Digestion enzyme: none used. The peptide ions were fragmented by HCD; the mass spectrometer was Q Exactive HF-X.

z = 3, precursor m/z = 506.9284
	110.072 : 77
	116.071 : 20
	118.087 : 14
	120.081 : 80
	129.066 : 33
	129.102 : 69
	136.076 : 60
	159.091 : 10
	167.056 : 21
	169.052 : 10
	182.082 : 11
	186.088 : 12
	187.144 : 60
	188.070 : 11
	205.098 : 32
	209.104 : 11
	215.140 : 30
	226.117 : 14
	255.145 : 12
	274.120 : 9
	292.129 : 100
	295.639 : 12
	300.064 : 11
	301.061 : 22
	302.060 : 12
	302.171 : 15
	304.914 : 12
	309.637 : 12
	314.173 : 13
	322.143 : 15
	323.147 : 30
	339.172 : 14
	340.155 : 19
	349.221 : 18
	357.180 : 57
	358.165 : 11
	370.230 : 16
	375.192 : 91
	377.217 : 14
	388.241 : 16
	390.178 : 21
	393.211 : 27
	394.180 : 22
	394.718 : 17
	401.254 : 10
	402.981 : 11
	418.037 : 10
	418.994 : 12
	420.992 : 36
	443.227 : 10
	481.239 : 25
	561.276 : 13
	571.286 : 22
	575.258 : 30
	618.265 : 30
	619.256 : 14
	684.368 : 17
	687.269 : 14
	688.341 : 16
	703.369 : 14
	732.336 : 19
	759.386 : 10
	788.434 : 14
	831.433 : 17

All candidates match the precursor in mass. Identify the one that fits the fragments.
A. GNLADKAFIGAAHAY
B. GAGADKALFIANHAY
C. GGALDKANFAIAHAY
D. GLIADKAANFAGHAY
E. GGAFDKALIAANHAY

Result: B, GAGADKALFIANHAY. Series b and y, matched ions: 2 for A, 9 for B, 3 for C, 2 for D and 5 for E.

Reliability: near certain, 99%
Peak annotations:
120.081 imm(F)
110.072 imm(H)
136.076 imm(Y)
129.066 b2
323.147 int ANH
575.258 y5
571.286 b7
390.178 y3
684.368 b8
831.433 b9
688.341 y6
186.088 b3
182.082 y1